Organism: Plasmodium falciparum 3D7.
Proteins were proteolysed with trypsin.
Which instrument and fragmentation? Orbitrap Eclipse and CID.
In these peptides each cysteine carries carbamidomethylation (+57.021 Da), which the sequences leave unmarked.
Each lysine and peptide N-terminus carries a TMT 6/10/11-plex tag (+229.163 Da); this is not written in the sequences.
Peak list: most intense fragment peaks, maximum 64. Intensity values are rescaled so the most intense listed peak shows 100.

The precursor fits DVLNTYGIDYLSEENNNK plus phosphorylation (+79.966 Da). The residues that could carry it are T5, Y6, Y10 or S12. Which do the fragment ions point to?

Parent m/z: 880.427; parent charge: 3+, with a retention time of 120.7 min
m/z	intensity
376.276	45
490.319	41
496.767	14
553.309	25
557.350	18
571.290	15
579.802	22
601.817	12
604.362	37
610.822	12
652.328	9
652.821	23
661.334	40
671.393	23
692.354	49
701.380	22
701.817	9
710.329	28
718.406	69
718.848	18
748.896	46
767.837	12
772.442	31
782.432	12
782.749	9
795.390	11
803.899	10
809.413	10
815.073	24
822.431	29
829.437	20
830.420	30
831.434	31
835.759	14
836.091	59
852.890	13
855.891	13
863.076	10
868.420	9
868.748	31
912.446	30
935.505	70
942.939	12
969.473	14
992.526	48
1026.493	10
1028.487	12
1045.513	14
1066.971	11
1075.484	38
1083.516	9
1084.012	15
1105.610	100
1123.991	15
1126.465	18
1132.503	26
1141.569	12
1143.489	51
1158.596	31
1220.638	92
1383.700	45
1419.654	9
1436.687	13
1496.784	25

The modification is located at S12, i.e. DVLNTYGIDYLS[Phospho]EENNNK. Evidence: y7+ at 1143.489, b10+ at 1383.700 and b11+ at 1496.784. Fits S12. Does not fit Y10. Supporting ion data: b6+ at 935.505, b8+ at 1105.610 and b9+ at 1220.638. Fit: S12, not Y6. b6+ at 935.505, b8+ at 1105.610 and b9+ at 1220.638: consistent with S12, not with T5.

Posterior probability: 99%
Ions assigned: {"1105.610": "b8+", "1220.638": "b9+", "935.505": "b6+", "718.406": "y4+", "1143.489": "y7+", "992.526": "b7+", "376.276": "y1+", "1383.700": "b10+", "490.319": "y2+", "661.334": "y9-H3PO4++", "604.362": "y3+", "772.442": "b5+", "1158.596": "y8-H3PO4+", "830.420": "y5-NH3+", "710.329": "y9++", "1496.784": "b11+", "671.393": "b4+", "701.380": "y4-NH3+", "579.802": "y8-H3PO4++", "829.437": "y5-H2O+", "718.848": "y10-H3PO4++", "1126.465": "y7-NH3+", "557.350": "b3+", "1045.513": "y7-H3PO4+", "1436.687": "y10-H3PO4+", "852.890": "y12++", "767.837": "y10++", "803.899": "y12-H3PO4++"}